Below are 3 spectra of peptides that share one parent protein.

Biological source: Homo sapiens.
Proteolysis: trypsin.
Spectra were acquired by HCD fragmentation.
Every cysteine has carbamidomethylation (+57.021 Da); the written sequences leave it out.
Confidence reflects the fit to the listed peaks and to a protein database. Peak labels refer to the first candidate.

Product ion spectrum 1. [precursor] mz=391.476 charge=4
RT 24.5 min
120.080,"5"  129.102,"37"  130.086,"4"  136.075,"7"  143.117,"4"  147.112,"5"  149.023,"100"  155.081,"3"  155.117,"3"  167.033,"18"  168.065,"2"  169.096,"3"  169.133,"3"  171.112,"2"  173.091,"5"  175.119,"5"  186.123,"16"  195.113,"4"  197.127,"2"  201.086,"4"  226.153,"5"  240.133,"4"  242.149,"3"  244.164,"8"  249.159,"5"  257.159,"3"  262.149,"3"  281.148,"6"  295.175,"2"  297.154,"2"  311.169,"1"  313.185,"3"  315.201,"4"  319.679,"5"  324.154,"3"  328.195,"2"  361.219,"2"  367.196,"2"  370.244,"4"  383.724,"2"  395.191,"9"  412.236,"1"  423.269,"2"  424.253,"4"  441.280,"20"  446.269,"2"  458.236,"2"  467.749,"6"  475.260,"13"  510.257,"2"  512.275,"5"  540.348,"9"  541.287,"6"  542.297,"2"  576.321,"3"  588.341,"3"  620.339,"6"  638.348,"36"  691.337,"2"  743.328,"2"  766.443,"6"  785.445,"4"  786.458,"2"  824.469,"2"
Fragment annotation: 147.112 -> y1, 244.164 -> y2, 315.201 -> y3, 638.348 -> y6, 319.679 -> y6^2, 766.443 -> y7, 383.724 -> y7^2, 412.236 -> y8^2, 512.275 -> y10^2, 257.159 -> b2, 370.244 -> b3, 441.280 -> b4, 540.348 -> b5, 129.102 -> y1-H2O, 130.086 -> y1-NH3, 226.153 -> y2-H2O, 262.149 -> y5-H2O^2, 620.339 -> y6-H2O, 467.749 -> y9-H2O^2, 240.133 -> b2-NH3, 120.080 -> b2-H2O^2, 423.269 -> b4-H2O, 424.253 -> b4-NH3, 242.149 -> AVA internal, 313.185 -> QLA internal, 324.154 -> PPE internal, 395.191 -> PPEA internal
Ranking:
- KQLAVAEGKPPEAPK, probability 99%

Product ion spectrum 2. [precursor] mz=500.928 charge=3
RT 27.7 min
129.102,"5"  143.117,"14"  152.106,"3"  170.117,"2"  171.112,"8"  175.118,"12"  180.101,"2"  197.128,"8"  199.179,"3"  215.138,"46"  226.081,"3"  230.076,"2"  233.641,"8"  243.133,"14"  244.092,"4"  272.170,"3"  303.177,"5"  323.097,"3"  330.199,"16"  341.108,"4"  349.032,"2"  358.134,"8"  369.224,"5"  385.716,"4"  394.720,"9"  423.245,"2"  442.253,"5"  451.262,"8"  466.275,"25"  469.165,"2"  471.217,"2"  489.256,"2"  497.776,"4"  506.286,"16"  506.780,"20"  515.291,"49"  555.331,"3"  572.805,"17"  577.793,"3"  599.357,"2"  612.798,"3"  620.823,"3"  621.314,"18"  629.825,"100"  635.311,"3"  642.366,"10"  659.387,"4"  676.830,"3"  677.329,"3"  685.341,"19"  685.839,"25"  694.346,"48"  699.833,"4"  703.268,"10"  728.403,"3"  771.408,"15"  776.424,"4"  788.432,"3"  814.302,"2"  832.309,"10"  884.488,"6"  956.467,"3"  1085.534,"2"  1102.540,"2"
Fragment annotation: 175.118 -> y1, 303.177 -> y2, 659.387 -> y5, 330.199 -> y5^2, 788.432 -> y6, 394.720 -> y6^2, 451.262 -> y7^2, 515.291 -> y8^2, 572.805 -> y9^2, 629.825 -> y10^2, 694.346 -> y11^2, 243.133 -> b2, 442.253 -> y3-NH3, 555.331 -> y4-NH3, 642.366 -> y5-NH3, 771.408 -> y6-NH3, 385.716 -> y6-H2O^2, 884.488 -> y7-NH3, 506.286 -> y8-H2O^2, 506.780 -> y8-NH3^2, 620.823 -> y10-H2O^2, 621.314 -> y10-NH3^2, 685.341 -> y11-H2O^2, 685.839 -> y11-NH3^2, 215.138 -> a2, 226.081 -> EN-H2O internal, 230.076 -> ND internal, 244.092 -> EN internal, 358.134 -> NDQ internal, 471.217 -> NDQI internal
Ranking:
- LENDQIESLRQR, probability 99%

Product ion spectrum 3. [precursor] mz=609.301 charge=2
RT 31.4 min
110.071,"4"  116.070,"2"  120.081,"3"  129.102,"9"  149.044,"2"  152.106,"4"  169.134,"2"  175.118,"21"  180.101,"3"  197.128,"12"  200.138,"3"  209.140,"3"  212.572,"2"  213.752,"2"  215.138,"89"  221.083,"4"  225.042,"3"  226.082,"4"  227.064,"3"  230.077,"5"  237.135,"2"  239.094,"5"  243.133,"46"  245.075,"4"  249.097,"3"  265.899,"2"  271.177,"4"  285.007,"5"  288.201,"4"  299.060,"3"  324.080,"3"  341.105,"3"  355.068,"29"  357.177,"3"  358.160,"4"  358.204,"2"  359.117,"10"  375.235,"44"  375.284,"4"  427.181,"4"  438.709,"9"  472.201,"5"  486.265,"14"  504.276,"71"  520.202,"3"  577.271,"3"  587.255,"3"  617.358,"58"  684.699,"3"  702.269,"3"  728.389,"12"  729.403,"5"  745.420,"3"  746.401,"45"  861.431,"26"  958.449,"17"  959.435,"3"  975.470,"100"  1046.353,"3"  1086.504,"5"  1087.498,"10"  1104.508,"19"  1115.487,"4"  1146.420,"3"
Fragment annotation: 175.118 -> y1, 288.201 -> y2, 375.235 -> y3, 504.276 -> y4, 617.358 -> y5, 746.401 -> y6, 861.431 -> y7, 975.470 -> y8, 1104.508 -> y9, 243.133 -> b2, 357.177 -> b3, 472.201 -> b4, 271.177 -> y2-NH3, 358.204 -> y3-NH3, 486.265 -> y4-H2O, 728.389 -> y6-H2O, 958.449 -> y8-NH3, 1086.504 -> y9-H2O, 215.138 -> a2, 230.077 -> ND internal, 245.075 -> DQ[Deamidated] internal, 341.105 -> END-H2O internal, 358.160 -> DQ[Deamidated]I internal, 359.117 -> END internal
Ranking:
- LENDQ[Deamidated]IESLR, probability 99%

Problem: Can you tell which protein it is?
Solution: Methionine--tRNA ligase, cytoplasmic (MARS1, P56192).

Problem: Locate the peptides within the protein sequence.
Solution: LENDQIESLR (805-814), LENDQIESLRQR (805-816), KQLAVAEGKPPEAPK (881-895).

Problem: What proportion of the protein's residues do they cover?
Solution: 27 of 900 residues (3%).